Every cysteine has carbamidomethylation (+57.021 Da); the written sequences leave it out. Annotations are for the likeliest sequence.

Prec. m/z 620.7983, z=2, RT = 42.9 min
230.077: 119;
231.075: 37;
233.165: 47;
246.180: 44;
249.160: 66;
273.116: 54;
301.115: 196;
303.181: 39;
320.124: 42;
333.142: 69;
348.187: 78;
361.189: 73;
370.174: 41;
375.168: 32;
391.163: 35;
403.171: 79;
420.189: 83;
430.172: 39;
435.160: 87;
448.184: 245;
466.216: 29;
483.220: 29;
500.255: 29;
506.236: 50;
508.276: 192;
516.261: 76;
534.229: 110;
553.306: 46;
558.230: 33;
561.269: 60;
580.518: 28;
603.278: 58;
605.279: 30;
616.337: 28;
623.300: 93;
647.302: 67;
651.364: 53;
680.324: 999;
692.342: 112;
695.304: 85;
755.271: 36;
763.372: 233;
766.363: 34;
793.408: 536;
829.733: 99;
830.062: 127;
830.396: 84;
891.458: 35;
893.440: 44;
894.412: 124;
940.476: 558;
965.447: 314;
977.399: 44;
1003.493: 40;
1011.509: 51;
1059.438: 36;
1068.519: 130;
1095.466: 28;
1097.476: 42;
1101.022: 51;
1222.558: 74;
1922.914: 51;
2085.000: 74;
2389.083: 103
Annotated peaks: 246.180: y2 | 508.276: y4 | 623.300: y5 | 680.324: y6 | 793.408: y7 | 940.476: y8 | 1011.509: y9 | 1068.519: y10 | 230.077: b3 | 301.115: b4 | 448.184: b5 | 561.269: b6 | 430.172: b5-H2O | 977.399: b10-H2O | 420.189: a5 | 320.124: int. GDF
Rank 1: DGGAFLGDFDVK (firm, 99%)
Error: +3.9 ppm; Bond coverage: 8 of 11; From protein: Outer membrane protein beta-barrel domain-containing protein (Fjoh_0125, A5FNR0); Protein positions: 79-90; Neutral mass: 1239.582 Da

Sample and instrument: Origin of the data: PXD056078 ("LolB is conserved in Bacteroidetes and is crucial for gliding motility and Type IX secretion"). Organism of origin: Flavobacterium johnsoniae. Digestion protease: trypsin. Acquisition was done on timsTOF Pro.